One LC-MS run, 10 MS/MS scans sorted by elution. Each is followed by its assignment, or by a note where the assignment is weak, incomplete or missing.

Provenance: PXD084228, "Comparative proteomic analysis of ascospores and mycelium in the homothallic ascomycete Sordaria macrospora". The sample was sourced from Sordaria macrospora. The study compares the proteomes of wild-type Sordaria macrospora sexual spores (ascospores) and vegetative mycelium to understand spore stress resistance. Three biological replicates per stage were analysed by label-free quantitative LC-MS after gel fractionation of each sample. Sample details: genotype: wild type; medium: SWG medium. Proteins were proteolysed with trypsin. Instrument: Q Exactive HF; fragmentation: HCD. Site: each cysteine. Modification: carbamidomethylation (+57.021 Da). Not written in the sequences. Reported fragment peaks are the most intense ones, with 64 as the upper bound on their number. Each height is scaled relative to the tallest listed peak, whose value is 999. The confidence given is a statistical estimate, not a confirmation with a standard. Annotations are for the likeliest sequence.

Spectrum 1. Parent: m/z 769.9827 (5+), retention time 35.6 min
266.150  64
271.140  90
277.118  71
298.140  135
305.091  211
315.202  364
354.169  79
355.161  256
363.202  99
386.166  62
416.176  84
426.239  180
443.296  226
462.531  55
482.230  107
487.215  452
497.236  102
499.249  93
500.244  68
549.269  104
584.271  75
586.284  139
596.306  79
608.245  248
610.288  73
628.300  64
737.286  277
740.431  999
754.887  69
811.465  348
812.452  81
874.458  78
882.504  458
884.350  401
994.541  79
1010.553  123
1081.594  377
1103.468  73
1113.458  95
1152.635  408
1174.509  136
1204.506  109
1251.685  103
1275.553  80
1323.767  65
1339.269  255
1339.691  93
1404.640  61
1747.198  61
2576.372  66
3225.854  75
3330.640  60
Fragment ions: 315.202 is y3 | 443.296 is y4 | 740.431 is y7 | 811.465 is y8 | 882.504 is y9 | 1010.553 is y10 | 1081.594 is y11 | 1152.635 is y12 | 1251.685 is y13 | 874.458 is y19++ | 500.244 is b4 | 628.300 is b5 | 1103.468 is b10 | 1204.506 is b11 | 354.169 is b3-H2O | 482.230 is b4-H2O | 610.288 is b5-H2O | 266.150 is internal-APP | 271.140 is internal-AAQ | 298.140 is internal-PAE | 355.161 is internal-PAAD | 363.202 is internal-APPP | 386.166 is internal-EQQ | 416.176 is internal-GDKD | 487.215 is internal-EQQT | 497.236 is internal-PAADAA | 499.249 is internal-IEQQ | 549.269 is internal-PPPAAD
What it could be:
  EIEQQTSGDDTLVGDKDAPPPAADAAVAAQAAPAEKPAK with an M+2 precursor: highly likely

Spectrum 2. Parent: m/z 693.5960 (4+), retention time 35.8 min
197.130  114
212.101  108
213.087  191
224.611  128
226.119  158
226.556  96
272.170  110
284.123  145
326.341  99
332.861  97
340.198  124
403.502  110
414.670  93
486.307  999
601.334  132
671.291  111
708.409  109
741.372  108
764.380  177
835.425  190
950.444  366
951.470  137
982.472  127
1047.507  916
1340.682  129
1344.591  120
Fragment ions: 486.307 is y4 | 601.334 is y5 | 764.380 is y6 | 835.425 is y7 | 950.444 is y8 | 1047.507 is y9 | 982.472 is b10 | 212.101 is internal-PN | 213.087 is internal-PD | 226.119 is internal-PAG | 284.123 is internal-PDA | 340.198 is internal-PNK
What it could be:
  SPAGANQWVAKN(+0.98)AEPSIPDAYDPNKK with an M+2 precursor: about even
  SPAGANQWVAKNAEPSIPDAYDPNKK with an M+3 precursor: less likely
  SPAGAN(+0.98)QWVAKNAEPSIPDAYDPNKK with an M+2 precursor: less likely
  SPAGANQ(+0.98)WVAKNAEPSIPDAYDPNKK with an M+2 precursor: less likely
Deamidation and a 13C precursor both add about 1 Da.

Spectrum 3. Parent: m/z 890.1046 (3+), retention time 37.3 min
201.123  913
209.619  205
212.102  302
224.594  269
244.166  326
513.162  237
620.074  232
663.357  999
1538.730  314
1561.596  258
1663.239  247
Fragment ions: 244.166 is y2 | 663.357 is y7 | 1538.730 is y15 | 201.123 is b2 | 212.102 is internal-NP
What it could be:
  SLLPASFSNPNPQSSYNAQPHGGAPK with an M+2 precursor: less likely
  SLLPASFSN(+0.98)PNPQSSYNAQPHGGAPK with an M+1 precursor: less likely
  SLLPASFSNPN(+0.98)PQSSYNAQPHGGAPK with an M+1 precursor: less likely
Deamidation and a 13C precursor both add about 1 Da.

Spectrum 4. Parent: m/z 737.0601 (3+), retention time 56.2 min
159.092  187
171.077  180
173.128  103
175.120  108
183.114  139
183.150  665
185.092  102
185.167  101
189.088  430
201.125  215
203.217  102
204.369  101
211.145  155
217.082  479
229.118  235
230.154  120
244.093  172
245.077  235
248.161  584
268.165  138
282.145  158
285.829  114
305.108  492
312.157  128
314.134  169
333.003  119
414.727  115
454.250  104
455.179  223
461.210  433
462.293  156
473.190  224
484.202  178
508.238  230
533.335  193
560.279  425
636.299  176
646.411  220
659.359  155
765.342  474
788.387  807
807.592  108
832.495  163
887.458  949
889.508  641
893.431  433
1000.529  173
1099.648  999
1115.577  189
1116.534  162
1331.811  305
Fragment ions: 248.161 is y2 | 462.293 is y4 | 533.335 is y5 | 646.411 is y6 | 832.495 is y7 | 889.508 is y8 | 1099.648 is y10 | 217.082 is b2 | 314.134 is b3 | 230.154 is y2-H2O | 189.088 is a2 | 268.165 is internal-PIG | 282.145 is internal-PPS | 484.202 is internal-PEQE | 508.238 is internal-PPSPE | 636.299 is internal-PPSPEQ | 159.092 is W immonium
What it could be:
  TDPPSPEQEKPIGWLATLTK with an M+1 precursor: highly likely

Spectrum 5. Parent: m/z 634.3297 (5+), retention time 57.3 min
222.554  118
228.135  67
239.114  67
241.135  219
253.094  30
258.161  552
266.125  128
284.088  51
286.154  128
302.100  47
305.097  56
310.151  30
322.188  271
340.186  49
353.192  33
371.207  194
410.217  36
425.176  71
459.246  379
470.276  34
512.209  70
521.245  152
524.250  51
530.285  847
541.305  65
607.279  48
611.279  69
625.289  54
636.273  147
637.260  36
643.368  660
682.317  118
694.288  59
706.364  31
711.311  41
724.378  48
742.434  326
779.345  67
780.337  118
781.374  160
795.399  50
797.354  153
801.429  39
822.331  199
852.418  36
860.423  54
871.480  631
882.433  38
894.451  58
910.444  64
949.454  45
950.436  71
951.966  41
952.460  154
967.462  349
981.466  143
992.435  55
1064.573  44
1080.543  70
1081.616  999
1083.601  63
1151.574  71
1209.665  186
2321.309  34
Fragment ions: 322.188 is y2 | 459.246 is y3 | 530.285 is y4 | 643.368 is y5 | 742.434 is y6 | 871.480 is y7 | 1081.616 is y9 | 1209.665 is y10 | 801.429 is y14++ | 951.966 is y17++ | 371.207 is b3 | 470.276 is b4 | 541.305 is b5 | 894.451 is b8 | 981.466 is b9 | 1151.574 is b11 | 860.423 is b17++ | 1064.573 is y9-NH3 | 353.192 is b3-H2O | 228.135 is internal-GLG | 239.114 is internal-TH | 253.094 is internal-HD | 258.161 is internal-WV-CO | 266.125 is internal-HQ | 284.088 is internal-GED-H2O | 286.154 is internal-WV | 302.100 is internal-GED | 310.151 is internal-ATH | 340.186 is internal-PIE | 425.176 is internal-ATHD | 952.460 is y17++ isotope
What it could be:
  AIWVATHDSIGLGEDGPTHQPIEVLAHFR with an M+1 precursor: almost certain

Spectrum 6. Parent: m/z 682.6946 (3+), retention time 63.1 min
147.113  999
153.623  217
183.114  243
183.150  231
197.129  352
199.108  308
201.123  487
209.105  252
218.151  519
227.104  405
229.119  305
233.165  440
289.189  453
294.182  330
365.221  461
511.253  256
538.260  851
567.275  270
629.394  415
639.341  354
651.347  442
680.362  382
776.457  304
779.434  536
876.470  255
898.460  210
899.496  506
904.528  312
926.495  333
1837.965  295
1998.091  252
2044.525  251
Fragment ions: 147.113 is y1 | 218.151 is y2 | 365.221 is y3 | 183.114 is y3++ | 567.275 is y5 | 680.362 is y6 | 926.495 is y8 | 229.119 is b2 | 538.260 is b5 | 651.347 is b6 | 779.434 is b7 | 876.470 is b8-H2O | 201.123 is a2 | 199.108 is internal-PE-CO | 209.105 is internal-HA | 227.104 is internal-PE
What it could be:
  (+27.99)-SITHALKDPEFVISDFAK: more likely than not
  S(+27.99)ITHALKDPEFVISDFAK: less likely
The peaks do not settle the modification site.

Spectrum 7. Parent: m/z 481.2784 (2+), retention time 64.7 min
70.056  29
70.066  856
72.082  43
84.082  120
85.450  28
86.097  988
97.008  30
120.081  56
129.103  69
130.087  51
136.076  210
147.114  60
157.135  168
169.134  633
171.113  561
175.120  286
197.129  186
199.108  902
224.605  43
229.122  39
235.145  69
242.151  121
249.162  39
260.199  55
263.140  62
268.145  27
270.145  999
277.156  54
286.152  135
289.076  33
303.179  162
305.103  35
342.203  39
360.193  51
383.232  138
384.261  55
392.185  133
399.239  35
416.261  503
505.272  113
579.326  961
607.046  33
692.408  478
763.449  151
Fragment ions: 175.120 is y1 | 303.179 is y2 | 416.261 is y3 | 579.326 is y4 | 692.408 is y5 | 763.449 is y6 | 199.108 is b2 | 270.145 is b3 | 383.232 is b4 | 286.152 is y2-NH3 | 399.239 is y3-NH3 | 171.113 is a2 | 242.151 is a3 | 249.162 is internal-LY-CO | 277.156 is internal-LY | 86.097 is L/I immonium | 136.076 is Y immonium
What it could be:
  (+27.99)-GIALYLQR: highly likely

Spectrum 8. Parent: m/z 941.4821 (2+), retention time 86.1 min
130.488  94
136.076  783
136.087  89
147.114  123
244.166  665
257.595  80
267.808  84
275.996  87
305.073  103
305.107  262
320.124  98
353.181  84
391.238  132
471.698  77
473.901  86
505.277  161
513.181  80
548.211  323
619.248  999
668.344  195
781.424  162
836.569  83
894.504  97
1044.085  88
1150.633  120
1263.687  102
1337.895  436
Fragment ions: 147.114 is y1 | 244.166 is y2 | 391.238 is y3 | 505.277 is y4 | 668.344 is y5 | 781.424 is y6 | 894.504 is y7 | 1150.633 is y9 | 1263.687 is y10 | 320.124 is b2 | 548.211 is b4 | 619.248 is b5 | 136.076 is Y immonium
What it could be:
  (+27.99)-QYNNAIQQLLYNFPK: highly likely

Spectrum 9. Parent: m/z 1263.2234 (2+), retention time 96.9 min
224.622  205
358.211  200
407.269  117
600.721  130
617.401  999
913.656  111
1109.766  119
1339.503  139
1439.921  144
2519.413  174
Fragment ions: 407.269 is y3 | 617.401 is y5 | 1439.921 is y13 | 358.211 is internal-PLF
What it could be:
  IANDEATQELVDLALVLVPLFLK with an M+1 precursor: about even

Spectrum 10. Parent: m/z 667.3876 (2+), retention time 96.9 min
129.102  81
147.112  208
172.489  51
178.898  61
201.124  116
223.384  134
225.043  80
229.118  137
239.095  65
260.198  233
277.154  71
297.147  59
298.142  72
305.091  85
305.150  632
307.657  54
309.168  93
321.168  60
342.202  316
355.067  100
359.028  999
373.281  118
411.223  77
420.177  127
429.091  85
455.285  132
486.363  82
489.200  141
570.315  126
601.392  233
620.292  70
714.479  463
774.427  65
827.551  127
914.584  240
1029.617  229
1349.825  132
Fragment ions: 147.112 is y1 | 260.198 is y2 | 373.281 is y3 | 486.363 is y4 | 601.392 is y5 | 714.479 is y6 | 827.551 is y7 | 914.584 is y8 | 1029.617 is y9 | 305.150 is b2 | 420.177 is b3 | 620.292 is b5 | 129.102 is y1-H2O | 489.200 is b4-H2O | 277.154 is a2 | 201.124 is internal-SI | 229.118 is internal-ID | 342.202 is internal-ILD | 455.285 is internal-ILDL
What it could be:
  (+27.99)-YIDSILDLLLK: highly likely